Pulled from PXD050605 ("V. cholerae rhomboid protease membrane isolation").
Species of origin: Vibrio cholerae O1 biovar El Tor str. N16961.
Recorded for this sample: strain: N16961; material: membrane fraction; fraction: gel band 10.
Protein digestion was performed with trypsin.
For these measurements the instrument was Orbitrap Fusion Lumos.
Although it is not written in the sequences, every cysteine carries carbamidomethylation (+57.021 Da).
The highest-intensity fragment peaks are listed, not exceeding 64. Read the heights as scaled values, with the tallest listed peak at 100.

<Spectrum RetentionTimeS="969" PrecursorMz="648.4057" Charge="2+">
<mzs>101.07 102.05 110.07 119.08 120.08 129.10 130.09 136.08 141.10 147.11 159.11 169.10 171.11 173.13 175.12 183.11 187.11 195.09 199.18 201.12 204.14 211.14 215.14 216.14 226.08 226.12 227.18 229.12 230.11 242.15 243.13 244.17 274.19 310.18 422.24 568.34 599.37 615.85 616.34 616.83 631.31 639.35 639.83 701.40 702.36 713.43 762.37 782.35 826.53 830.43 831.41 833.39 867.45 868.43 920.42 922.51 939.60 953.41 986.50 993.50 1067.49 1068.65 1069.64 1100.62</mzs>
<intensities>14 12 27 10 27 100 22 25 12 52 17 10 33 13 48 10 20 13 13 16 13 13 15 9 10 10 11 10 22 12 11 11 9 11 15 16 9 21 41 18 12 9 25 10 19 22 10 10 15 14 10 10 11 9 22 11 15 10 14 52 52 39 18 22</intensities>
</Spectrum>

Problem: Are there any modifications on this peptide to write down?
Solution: Nope.

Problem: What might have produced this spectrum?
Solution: VKEILALREPK
Assignment confidence: 99%

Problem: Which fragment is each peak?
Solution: 129.10 (y1-18), 147.11 (y1), 1068.65 (y9), 130.09 (y1-17), 713.43 (y6), 939.60 (y8), 826.53 (y7), 211.14 (b2-17), 102.05 (immonium E), 244.17 (y2)

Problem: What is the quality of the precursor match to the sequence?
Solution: A theoretical m/z of 648.4059 puts the error at -0.3 ppm.

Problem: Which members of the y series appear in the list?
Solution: y1, y2, y6, y7, y8 and y9.

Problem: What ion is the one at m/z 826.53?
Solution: The peak at m/z 826.53 is assigned to y7, which represents the last 7 residues (LALREPK), charge 1+.